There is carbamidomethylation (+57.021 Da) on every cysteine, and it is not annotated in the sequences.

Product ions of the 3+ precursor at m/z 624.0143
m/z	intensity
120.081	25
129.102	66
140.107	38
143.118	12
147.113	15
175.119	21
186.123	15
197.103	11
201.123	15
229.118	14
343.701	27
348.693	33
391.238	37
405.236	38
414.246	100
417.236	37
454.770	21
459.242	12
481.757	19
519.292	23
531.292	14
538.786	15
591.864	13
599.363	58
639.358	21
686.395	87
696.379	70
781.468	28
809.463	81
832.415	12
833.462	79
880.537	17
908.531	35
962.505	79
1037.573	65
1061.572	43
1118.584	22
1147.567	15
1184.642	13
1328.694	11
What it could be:
1. GRPSGK(prop)GIVEFSGKPAAR | 90%
Chemical formula: C82H136N26O24 | Error: -0.5 ppm | Explained intensity: 81% | Bonds covered: 10 of 17 | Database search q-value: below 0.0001 | Source protein: Non-POU domain-containing octamer-binding protein (NONO, Q15233) | Protein positions: 185-202 | Species: Homo sapiens | Order not shown by the fragments: G1-K6, P15-A17
Identified fragments: 414.246 y4; 686.395 y7; 809.463 b8; 833.462 y8; 962.505 y9; 696.379 b7; 1037.573 b10; 599.363 y6; 1061.572 y10; 405.236 b8++; 417.236 y8++; 908.531 b9; 348.693 b7++; 781.468 a8; 343.701 y7++; 120.081 immonium F; 519.292 b10++; 454.770 b9++; 175.119 y1; 639.358 b6; 481.757 y9++; 880.537 a9; 201.123 internal-VE-CO; 186.123 internal-GK; 531.292 y10++; 229.118 internal-VE; 1184.642 b11; 1328.694 b13; 197.103 b2-NH3

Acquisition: Organisms in this study: Escherichia coli and Homo sapiens. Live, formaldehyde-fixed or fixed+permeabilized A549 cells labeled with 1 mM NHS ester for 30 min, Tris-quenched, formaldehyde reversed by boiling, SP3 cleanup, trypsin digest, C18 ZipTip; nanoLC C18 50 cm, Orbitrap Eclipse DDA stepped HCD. Experimental condition: strain: A549; material: cells; treatment: 4% formaldehyde fixation; dose: 1 mM labeling reagent; time: 30 min labeling; medium: Ham's F-12K with 10% FBS. Digestion was done with trypsin. Precursors were fragmented using HCD; instrument: Orbitrap Eclipse.